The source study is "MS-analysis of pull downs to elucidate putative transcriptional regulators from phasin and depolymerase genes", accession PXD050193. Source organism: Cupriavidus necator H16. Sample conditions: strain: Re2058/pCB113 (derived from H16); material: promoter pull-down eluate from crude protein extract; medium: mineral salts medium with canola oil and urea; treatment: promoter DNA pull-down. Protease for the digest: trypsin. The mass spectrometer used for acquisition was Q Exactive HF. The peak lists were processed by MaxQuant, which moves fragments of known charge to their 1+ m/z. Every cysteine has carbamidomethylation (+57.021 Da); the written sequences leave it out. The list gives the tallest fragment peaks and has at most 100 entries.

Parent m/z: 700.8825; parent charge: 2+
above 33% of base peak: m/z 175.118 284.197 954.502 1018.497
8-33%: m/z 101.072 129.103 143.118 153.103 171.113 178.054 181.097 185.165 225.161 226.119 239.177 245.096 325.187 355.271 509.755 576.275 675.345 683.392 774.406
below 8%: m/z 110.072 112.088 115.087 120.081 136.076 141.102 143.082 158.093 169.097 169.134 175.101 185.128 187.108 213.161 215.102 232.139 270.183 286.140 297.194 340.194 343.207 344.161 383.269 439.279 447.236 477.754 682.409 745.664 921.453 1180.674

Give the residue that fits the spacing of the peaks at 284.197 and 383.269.
Here the gap is 99.072, a match for valine (V) with its residue mass of 99.068.

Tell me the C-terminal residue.
Arginine (R).

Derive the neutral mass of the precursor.
1399.750 Da, which is the difference m/z − 1.00728 multiplied by 2.

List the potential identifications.
* LGLVPM[+15.9949]VVEQSGR | very high

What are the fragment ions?
175.118 is y1; 232.139 is y2; 447.236 is y4; 576.275 is y5; 675.345 is y6; 774.406 is y7; 921.453 is y8; 1018.497 is y9; 509.755 is y9(2+); 171.113 is b2; 284.197 is b3; 383.269 is b4; 158.093 is y1-NH3; 954.502 is y9-CH4SO; 477.754 is y9-CH4SO(2+); 153.103 is b2-H2O; 143.118 is a2; 355.271 is a4; 185.165 is int(LV-CO); 213.161 is int(LV); 245.096 is int(PM[+15.9949]); 270.183 is int(GLV); 101.072 is Imm-Q; 112.088 is Imm-R-NH3